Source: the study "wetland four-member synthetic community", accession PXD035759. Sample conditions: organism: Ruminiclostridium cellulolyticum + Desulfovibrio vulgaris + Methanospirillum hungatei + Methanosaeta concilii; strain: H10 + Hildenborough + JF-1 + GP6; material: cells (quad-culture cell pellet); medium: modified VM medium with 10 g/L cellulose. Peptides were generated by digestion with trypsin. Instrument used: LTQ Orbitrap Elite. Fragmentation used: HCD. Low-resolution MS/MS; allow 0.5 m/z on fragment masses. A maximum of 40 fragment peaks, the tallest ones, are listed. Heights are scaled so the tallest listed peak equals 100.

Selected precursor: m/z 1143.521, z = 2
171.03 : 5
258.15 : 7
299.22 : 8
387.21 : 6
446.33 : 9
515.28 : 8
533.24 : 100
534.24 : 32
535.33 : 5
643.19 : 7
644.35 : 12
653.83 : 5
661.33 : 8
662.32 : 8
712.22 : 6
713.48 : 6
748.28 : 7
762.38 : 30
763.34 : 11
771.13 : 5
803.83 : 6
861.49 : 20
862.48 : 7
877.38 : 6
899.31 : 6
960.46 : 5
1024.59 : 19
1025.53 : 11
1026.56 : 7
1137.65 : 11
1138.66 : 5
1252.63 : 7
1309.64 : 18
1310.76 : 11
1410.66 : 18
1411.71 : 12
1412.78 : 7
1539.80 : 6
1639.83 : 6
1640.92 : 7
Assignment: STQESNTQTGDIYVTQPSSDK
Posterior probability: 99%
Mods: none
Chemical formula: C93H148N26O41
Calculated monoisotopic mass: 2285.0295 Da
Explained intensity: 74%
Bond coverage: 11 of 20
Protein match: Anti-sigma-W factor RsiW (Ccel_2076, B8I3Y8)
Order not shown by the fragments: S1-E4, S5-N6, Q16-K21
Peak labels:
171.03 : 5 [b_2-H2O]
258.15 : 7 [unknown]
299.22 : 8 [b_3-H2O]
387.21 : 6 [unknown]
446.33 : 9 [b_4]
515.28 : 8 [y_5-H2O or b_5-H2O]
533.24 : 100 [y_5 or b_5]
534.24 : 32 [unknown]
535.33 : 5 [unknown]
643.19 : 7 [y_6-H2O]
644.35 : 12 [y_6-NH3]
653.83 : 5 [unknown]
661.33 : 8 [y_6]
662.32 : 8 [unknown]
712.22 : 6 [unknown]
713.48 : 6 [unknown]
748.28 : 7 [b_7]
762.38 : 30 [y_7]
763.34 : 11 [y_7 13C]
771.13 : 5 [unknown]
803.83 : 6 [unknown]
861.49 : 20 [y_8]
862.48 : 7 [y_8 13C]
877.38 : 6 [unknown]
899.31 : 6 [unknown]
960.46 : 5 [b_9-NH3]
1024.59 : 19 [y_9]
1025.53 : 11 [y_9 13C]
1026.56 : 7 [unknown]
1137.65 : 11 [y_10]
1138.66 : 5 [y_10 13C]
1252.63 : 7 [y_11]
1309.64 : 18 [y_12]
1310.76 : 11 [y_12 13C]
1410.66 : 18 [y_13]
1411.71 : 12 [y_13 13C]
1412.78 : 7 [unknown]
1539.80 : 6 [unknown]
1639.83 : 6 [y_15]
1640.92 : 7 [unknown]